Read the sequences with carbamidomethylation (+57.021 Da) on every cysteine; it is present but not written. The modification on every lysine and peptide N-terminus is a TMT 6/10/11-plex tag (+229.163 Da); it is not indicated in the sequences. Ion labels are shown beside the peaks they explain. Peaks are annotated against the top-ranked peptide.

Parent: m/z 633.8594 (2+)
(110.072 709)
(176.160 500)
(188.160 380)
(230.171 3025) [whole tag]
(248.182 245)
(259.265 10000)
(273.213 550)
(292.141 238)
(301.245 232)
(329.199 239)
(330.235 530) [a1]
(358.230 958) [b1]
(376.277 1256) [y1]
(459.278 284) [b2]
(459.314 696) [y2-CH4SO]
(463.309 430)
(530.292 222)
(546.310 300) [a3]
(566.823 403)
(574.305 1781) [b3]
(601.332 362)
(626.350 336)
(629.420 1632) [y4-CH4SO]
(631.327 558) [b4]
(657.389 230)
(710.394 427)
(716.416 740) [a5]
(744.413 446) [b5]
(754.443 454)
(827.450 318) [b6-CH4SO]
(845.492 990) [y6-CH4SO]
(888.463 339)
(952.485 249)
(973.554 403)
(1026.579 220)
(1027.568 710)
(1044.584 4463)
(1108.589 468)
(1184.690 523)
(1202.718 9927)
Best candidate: QTDGLM(+15.99)K (fairly high, 90%)
Theoretical neutral mass: 1265.7055 Da
Precursor mass error: -1.0 ppm
Bond coverage: 6 of 6
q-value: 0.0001
Precursor neutral mass: 1265.704 Da
Order taken from the database: none

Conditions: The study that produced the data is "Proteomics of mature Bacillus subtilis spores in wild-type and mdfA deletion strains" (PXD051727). The sample originates from Bacillus subtilis PY79. Sample conditions: strain: PY79; material: mature spores; extract: high pH reversed-phase peptide fraction; fraction: 3. Enzyme: trypsin. Recorded on Orbitrap Fusion.